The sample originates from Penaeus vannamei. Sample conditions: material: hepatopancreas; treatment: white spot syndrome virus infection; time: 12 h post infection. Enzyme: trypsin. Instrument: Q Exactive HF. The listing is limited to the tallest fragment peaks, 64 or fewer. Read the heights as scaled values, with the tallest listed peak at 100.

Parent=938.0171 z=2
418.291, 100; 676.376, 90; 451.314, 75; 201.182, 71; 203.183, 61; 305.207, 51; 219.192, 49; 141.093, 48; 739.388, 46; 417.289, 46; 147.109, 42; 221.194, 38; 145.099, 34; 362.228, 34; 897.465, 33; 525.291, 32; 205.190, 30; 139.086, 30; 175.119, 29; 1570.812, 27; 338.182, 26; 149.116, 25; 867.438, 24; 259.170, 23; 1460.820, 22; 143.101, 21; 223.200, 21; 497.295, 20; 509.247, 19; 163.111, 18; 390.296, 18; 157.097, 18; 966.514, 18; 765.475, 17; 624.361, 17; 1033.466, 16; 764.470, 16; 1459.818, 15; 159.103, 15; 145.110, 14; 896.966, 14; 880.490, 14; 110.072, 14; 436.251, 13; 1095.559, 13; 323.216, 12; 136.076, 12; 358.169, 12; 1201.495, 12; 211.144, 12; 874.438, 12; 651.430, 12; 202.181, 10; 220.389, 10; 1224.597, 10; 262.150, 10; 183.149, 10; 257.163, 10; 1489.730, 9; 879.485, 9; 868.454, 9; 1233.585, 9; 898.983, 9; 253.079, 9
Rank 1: (itraq8)-GYVDQVEESLK(itraq8) (prob. 0.75); alternatively anything else (prob. 0.25)
Neutral mass: 1874.020 Da
Matched peaks:
418.291, 100 (?); 676.376, 90 (?); 451.314, 75 (y1); 201.182, 71 (?); 203.183, 61 (?); 305.207, 51 (?); 219.192, 49 (?); 141.093, 48 (?); 739.388, 46 (b4); 417.289, 46 (?); 147.109, 42 (?); 221.194, 38 (?); 145.099, 34 (?); 362.228, 34 (b1); 897.465, 33 (?); 525.291, 32 (b2); 205.190, 30 (?); 139.086, 30 (?); 175.119, 29 (?); 1570.812, 27 (?); 338.182, 26 (?); 149.116, 25 (?); 867.438, 24 (b5); 259.170, 23 (?); 1460.820, 22 (?); 143.101, 21 (?); 223.200, 21 (?); 497.295, 20 (a2); 509.247, 19 (?); 163.111, 18 (?); 390.296, 18 (?); 157.097, 18 (?); 966.514, 18 (b6); 765.475, 17 (?); 624.361, 17 (b3); 1033.466, 16 (?); 764.470, 16 (?); 1459.818, 15 (?); 159.103, 15 (?); 145.110, 14 (?); 896.966, 14 (?); 880.490, 14 (?); 110.072, 14 (?); 436.251, 13 (?); 1095.559, 13 (b7); 323.216, 12 (?); 136.076, 12 (imm. Y); 358.169, 12 (?); 1201.495, 12 (?); 211.144, 12 (?); 874.438, 12 (?); 651.430, 12 (y3); 202.181, 10 (?); 220.389, 10 (?); 1224.597, 10 (b8); 262.150, 10 (?); 183.149, 10 (?); 257.163, 10 (?); 1489.730, 9 (?); 879.485, 9 (?); 868.454, 9 (?); 1233.585, 9 (?); 898.983, 9 (?); 253.079, 9 (?)